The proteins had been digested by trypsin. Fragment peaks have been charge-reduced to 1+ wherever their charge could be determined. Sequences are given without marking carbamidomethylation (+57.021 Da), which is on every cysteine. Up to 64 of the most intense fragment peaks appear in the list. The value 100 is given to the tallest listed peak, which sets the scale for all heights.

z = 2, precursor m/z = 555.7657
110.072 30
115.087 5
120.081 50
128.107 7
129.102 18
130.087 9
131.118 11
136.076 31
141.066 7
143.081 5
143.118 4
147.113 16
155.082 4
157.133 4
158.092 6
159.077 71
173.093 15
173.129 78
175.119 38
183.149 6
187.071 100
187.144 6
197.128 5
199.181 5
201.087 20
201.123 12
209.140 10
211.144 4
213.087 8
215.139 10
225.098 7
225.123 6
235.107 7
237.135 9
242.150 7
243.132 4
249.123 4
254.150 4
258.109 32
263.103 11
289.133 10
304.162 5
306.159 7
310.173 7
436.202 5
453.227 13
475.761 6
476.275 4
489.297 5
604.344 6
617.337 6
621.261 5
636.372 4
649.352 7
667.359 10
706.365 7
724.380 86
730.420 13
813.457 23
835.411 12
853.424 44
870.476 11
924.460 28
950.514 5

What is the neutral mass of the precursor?
That works out to 1109.517 Da: (m/z − 1.00728) × 2.

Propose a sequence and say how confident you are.
DAAEGLTFMR
Est. probability: 99%

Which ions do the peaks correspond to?
175.119 [y1], 306.159 [y2], 453.227 [y3], 667.359 [y5], 724.380 [y6], 853.424 [y7], 924.460 [y8], 187.071 [b2], 258.109 [b3], 158.092 [y1-NH3], 289.133 [y2-NH3], 436.202 [y3-NH3], 649.352 [y5-H2O], 706.365 [y6-H2O], 835.411 [y7-H2O], 159.077 [a2], 115.087 [AA-CO internal], 143.081 [AA internal], 173.093 [AE-CO internal], 187.144 [LT-CO internal], 197.128 [LT-H2O internal], 201.087 [AE internal], 215.139 [LT internal], 249.123 [TF internal], 120.081 [immonium F]

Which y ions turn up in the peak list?
y1, y2, y3, y5, y6, y7 and y8.

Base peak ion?
m/z 187.071 is identified as b2, representing the first 2 residues (DA), charge 1+.

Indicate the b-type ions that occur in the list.
b2 and b3.